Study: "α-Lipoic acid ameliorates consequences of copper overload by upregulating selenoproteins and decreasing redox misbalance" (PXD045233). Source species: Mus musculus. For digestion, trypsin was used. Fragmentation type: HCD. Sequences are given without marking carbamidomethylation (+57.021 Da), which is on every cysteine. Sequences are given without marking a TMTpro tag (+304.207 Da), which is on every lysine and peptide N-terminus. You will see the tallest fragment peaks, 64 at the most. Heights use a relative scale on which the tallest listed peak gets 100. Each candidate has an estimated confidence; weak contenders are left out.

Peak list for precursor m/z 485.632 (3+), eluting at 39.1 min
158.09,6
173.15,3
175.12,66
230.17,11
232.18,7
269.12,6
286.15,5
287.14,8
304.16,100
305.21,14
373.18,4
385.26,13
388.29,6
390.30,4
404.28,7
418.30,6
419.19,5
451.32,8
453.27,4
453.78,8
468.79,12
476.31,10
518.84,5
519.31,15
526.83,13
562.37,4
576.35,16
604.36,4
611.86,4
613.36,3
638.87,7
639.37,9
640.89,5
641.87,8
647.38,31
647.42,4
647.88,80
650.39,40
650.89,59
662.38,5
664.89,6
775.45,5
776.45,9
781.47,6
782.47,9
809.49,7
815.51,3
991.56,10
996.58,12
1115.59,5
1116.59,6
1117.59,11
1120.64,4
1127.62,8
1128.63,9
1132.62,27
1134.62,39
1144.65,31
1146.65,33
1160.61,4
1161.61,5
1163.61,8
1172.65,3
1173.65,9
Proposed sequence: VDKTVER, firm
Mods: only the fixed ones; Intensity explained: 29%; Cleavages seen: 6 of 6; Protein match: IgG2 (IGHG2, A0A4E9G461); Protein positions: 93-99; Species: Mus musculus; Precursor neutral mass: 1453.874 Da; Order taken from the database: none
Peaks accounted for:
ion	m/z
y1-NH3	158.09
y1	175.12
y2-H2O	286.15
y2-NH3	287.14
y2	304.16
cleaved tag	305.21
b1	404.28
y5^2	468.79
b3^2	476.31
b2	519.31
b4^2	526.83
b6^2	640.89